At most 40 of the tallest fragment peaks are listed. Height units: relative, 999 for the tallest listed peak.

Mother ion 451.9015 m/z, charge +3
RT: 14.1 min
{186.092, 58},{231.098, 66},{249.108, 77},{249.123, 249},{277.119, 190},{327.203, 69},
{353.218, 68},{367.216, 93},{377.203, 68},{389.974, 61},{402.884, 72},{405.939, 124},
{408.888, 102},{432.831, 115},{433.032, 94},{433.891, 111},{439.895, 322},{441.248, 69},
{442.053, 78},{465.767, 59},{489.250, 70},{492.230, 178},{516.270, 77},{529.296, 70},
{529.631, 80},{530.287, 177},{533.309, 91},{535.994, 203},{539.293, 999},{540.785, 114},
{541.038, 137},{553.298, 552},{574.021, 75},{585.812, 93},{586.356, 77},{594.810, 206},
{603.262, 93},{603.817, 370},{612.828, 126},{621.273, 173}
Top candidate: FEKKSLEDKTE, probability 99%
Elemental formula: C59H96N14O22; Precursor error: +0.2 ppm; Matched intensity: 56%; Backbone bonds with an ion: 7 of 10; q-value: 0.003; Precursor neutral mass: 1352.683 Da
Peak labels: 231.098: y2-H2O, 249.108: y2, 249.123: a2, 277.119: b2, 367.216: b6++, 377.203: y3, 489.250: b8++, 492.230: y4, 530.287: y9-H2O++, 533.309: b4, 539.293: y9++, 553.298: b9++, 603.262: y5-H2O, 603.817: b10++, 621.273: y5

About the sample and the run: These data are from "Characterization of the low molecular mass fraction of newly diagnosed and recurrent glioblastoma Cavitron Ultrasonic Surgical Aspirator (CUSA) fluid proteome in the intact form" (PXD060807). Sample from Homo sapiens. Recorded for this sample: material: CUSA fluid from tumor core; clinical group: newly diagnosed glioblastoma; extract: <10 kDa filtrate, intact peptides (FASP); pooling: pooled across patients. Protease digestion: not performed. The peptides were measured on LTQ Orbitrap Elite.